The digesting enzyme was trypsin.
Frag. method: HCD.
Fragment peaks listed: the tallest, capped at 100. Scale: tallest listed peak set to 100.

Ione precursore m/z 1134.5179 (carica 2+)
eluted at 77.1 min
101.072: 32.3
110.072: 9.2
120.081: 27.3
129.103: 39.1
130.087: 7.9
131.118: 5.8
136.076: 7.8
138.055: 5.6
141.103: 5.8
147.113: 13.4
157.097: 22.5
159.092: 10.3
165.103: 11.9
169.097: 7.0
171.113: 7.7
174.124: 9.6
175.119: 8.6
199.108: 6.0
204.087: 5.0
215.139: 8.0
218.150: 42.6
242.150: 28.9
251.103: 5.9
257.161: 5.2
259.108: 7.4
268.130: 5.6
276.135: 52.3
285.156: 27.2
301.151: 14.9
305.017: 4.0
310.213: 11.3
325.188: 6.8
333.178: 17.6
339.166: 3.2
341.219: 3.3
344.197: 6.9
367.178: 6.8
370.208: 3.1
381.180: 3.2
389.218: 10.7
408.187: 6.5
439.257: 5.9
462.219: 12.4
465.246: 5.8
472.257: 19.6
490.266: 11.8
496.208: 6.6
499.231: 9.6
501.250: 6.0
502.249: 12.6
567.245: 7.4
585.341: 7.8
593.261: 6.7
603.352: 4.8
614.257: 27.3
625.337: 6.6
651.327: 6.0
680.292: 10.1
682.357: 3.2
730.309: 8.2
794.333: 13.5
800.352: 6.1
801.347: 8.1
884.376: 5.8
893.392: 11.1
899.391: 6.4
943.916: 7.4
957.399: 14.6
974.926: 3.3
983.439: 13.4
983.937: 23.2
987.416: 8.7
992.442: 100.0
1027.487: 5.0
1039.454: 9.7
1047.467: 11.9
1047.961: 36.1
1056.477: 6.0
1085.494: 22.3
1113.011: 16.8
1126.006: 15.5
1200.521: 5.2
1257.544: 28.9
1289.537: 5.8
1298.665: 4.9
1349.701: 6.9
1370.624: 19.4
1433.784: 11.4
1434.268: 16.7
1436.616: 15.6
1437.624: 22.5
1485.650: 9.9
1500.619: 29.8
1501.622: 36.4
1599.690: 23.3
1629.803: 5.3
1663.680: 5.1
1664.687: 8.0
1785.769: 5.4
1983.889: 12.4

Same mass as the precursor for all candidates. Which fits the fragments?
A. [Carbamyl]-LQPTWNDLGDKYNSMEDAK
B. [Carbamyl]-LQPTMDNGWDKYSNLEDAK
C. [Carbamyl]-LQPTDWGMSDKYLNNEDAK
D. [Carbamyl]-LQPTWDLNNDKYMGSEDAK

A
Ion types: b and y; matched: 23 for A, 12 for B, 12 for C and 15 for D.

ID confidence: 99%
Fragment matches:
| m/z | ion |
|---|---|
| 101.072 | immonium Q |
| 129.103 | a1 |
| 130.087 | y1-NH3 |
| 136.076 | immonium Y |
| 147.113 | y1 |
| 157.097 | b1 |
| 159.092 | immonium W |
| 171.113 | int(LG) |
| 199.108 | int(PT) |
| 218.150 | y2 |
| 257.161 | a2 |
| 268.130 | b2-NH3 |
| 285.156 | b2 |
| 301.151 | int(GDK) |
| 333.178 | y3 |
| 462.219 | y4 |
| 465.246 | b4-H2O |
| 499.231 | int(PTWN) |
| 593.261 | y5 |
| 614.257 | int(PTWND) |
| 651.327 | b5-H2O |
| 680.292 | y6 |
| 794.333 | y7 |
| 800.352 | y14(2+) |
| 893.392 | y15(2+) |
| 943.916 | y16(2+) |
| 957.399 | y8 |
| 983.439 | y17-H2O(2+) |
| 983.937 | y17-NH3(2+) |
| 992.442 | y17(2+) |
| 1047.467 | y18-H2O(2+) |
| 1047.961 | y18-NH3(2+) |
| 1056.477 | y18(2+) |
| 1085.494 | y9 |
| 1126.006 | precursor-NH3(2+) |
| 1200.521 | y10 |
| 1257.544 | y11 |
| 1370.624 | y12 |
| 1485.650 | y13 |
| 1599.690 | y14 |
| 1785.769 | y15 |
| 1983.889 | y17 |